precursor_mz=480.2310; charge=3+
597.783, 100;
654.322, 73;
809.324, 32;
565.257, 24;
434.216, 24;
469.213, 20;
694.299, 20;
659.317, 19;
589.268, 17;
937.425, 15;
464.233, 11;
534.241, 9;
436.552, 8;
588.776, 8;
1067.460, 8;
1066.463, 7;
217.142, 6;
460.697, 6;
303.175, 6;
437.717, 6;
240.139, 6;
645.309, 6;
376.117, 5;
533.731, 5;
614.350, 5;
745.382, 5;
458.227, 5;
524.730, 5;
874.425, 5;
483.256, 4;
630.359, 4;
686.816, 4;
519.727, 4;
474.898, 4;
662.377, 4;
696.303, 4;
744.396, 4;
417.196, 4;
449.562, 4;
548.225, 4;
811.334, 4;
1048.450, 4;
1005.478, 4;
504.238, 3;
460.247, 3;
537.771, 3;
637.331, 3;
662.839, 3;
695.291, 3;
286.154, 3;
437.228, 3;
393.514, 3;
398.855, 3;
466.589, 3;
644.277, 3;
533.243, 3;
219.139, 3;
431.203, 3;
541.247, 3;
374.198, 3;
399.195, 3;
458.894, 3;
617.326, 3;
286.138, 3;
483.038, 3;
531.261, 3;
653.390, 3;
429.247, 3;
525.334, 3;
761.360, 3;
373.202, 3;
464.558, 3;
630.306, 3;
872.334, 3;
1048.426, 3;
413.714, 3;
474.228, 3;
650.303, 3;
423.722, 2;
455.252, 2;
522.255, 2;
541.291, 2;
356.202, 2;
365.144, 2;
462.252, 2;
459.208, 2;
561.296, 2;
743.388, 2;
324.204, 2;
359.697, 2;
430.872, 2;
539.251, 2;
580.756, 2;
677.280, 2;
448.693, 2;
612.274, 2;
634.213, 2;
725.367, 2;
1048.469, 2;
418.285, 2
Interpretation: MLKEKDEMMQR
Probability: 99%
Other candidates: none
Modifications: none; Formula: C58H103N17O19S3; Theoretical neutral mass: 1437.6778 Da; Share of listed intensity explained: 65%; Backbone bonds with an ion: 9 of 10; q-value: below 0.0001; Observed mass: 1437.671 Da; Order not shown by the fragments: Q10-R11
Fragment annotation: 303.18 -> y(2) | 434.22 -> y(3) | 565.26 -> y(4) | 694.30 -> y(5) | 809.32 -> y(6) | 937.43 -> y(7) | 469.21 -> y(7)^2 | 1066.46 -> y(8) | 533.73 -> y(8)^2 | 597.78 -> y(9)^2 | 398.86 -> y(9)^3 | 654.32 -> y(10)^2 | 436.55 -> y(10)^3 | 630.36 -> b(5) | 745.38 -> b(6) | 373.20 -> b(6)^2 | 874.43 -> b(7) | 437.72 -> b(7)^2 | 1005.48 -> b(8) | 286.15 -> y(2)-NH3 | 417.20 -> y(3)-NH3 | 548.23 -> y(4)-NH3 | 677.28 -> y(5)-NH3 | 460.70 -> y(7)-NH3^2 | 1048.45 -> y(8)-H2O | 524.73 -> y(8)-H2O^2 | 588.78 -> y(9)-H2O^2 | 589.27 -> y(9)-NH3^2 | 645.31 -> y(10)-H2O^2 | 356.20 -> b(3)-NH3 | 474.23 -> p-H2O^3 | 376.12 -> int DEM | 1067.46 -> y(8) isotope

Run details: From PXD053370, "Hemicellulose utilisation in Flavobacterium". Sample source (organism): Flavobacterium sp. F52. Experimental condition: strain: DSM2064 (UW101); material: whole cells; medium: minimal A medium with glucose. Enzyme: trypsin. The instrument used was Orbitrap Fusion.